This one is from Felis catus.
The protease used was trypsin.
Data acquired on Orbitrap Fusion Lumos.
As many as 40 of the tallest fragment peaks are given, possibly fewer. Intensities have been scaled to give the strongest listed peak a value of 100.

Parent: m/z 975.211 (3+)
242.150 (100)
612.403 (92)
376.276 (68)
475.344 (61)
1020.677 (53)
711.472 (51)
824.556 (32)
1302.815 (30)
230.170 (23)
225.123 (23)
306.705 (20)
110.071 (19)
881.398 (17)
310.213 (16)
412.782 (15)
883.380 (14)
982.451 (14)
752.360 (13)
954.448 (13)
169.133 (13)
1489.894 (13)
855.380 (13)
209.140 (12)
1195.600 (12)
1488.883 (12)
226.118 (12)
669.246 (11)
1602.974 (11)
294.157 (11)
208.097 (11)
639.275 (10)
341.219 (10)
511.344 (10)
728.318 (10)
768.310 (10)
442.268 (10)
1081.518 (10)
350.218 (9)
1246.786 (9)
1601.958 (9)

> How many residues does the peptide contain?
The peptide has 24 residues.

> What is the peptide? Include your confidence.
LQVTLETEDGHVLWGPQPVLVHVK(tmt)
Est. probability: 99%
Alternatives: nothing close

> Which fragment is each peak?
110.07,immonium H
225.12,b2-NH3
226.12,int. PQ
230.17,whole tag
242.15,b2
294.16,int. GHV
306.71,y3^2+
310.21,int. PVL
341.22,b3
350.22,int. HVL
376.28,y1
412.78,y5^2+
442.27,b4
475.34,y2
612.40,y3
711.47,y4
824.56,y5
1020.68,y7
1302.82,y10
1488.88,y11
1489.89,y11 iso1

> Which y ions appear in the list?
y1, y2, y3, y4, y5, y7, y10 and y11.

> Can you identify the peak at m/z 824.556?
The ion y5 accounts for m/z 824.556: the last 5 residues (LVHVK), charge 1+.

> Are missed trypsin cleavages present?
Missed cleavages: none.